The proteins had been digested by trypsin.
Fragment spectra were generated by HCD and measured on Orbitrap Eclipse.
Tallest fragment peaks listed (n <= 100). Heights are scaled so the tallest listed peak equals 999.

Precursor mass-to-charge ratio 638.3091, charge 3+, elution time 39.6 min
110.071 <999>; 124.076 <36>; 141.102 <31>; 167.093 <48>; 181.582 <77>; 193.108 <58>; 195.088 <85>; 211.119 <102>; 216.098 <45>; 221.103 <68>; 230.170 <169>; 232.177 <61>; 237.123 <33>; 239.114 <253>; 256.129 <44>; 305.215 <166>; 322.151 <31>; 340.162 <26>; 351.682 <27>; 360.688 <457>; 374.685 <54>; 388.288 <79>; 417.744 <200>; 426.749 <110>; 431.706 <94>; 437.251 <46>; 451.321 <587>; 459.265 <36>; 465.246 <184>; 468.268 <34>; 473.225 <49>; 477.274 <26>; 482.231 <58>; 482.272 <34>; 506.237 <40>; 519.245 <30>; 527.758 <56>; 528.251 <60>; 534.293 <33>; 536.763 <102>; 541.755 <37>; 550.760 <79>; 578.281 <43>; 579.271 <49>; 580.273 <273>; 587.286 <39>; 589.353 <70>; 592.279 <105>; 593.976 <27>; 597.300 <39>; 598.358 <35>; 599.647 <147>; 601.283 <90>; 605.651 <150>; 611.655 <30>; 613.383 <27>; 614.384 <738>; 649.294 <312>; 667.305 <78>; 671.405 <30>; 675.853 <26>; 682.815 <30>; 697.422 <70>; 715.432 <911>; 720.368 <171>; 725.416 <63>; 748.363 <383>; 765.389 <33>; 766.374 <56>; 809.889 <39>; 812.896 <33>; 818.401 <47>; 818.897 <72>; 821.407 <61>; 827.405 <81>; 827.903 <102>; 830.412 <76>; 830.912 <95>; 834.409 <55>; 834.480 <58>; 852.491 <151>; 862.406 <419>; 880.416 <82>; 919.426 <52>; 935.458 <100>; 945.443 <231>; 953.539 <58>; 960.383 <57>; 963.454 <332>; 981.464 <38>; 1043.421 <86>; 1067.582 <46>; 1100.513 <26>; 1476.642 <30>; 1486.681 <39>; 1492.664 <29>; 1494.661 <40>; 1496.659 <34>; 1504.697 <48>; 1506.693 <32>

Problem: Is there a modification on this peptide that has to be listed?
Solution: Yes, the peptide has a TMTpro tag on the N-terminus, carbamidomethylation on C1, phosphorylation on S3 and a TMTpro tag on K10.

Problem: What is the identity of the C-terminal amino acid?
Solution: Lysine (K)

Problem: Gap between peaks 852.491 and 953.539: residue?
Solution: They sit 101.048 apart, and that matches threonine (T) (residue mass 101.048).

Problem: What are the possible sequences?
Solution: [+304.2071]-C[+57.0215]DS[+79.9663]VNTHTYK[+304.2071]
Chance of being right: 99%

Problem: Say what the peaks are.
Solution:
  110.071 immonium H
  715.432 y3
  614.384 y2
  451.321 y1
  862.406 b5-H3PO4
  748.363 b4-H3PO4
  963.454 b6-H3PO4
  649.294 b3-H3PO4
  580.273 b2
  239.114 internal TH
  417.744 y4-H2O++
  465.246 b1
  305.215 whole tag
  852.491 y4
  605.651 precursor-H3PO4+++
  426.749 y4++
  211.119 internal TH-CO
  601.283 b8-H3PO4++
  1043.421 b6-H2O
  550.760 b7-H3PO4++
  697.422 y3-H2O
  221.103 internal TH-H2O
  953.539 y5
  834.480 y4-H2O
  960.383 b5
  1067.582 y6
  437.251 a1
  216.098 internal NT
  468.268 y5-H2O++
  534.293 y6++
  322.151 internal THT-H2O
  682.815 b9-H3PO4++
  340.162 internal THT
  477.274 y5++
  1100.513 b7-H3PO4
  675.853 y9-H3PO4++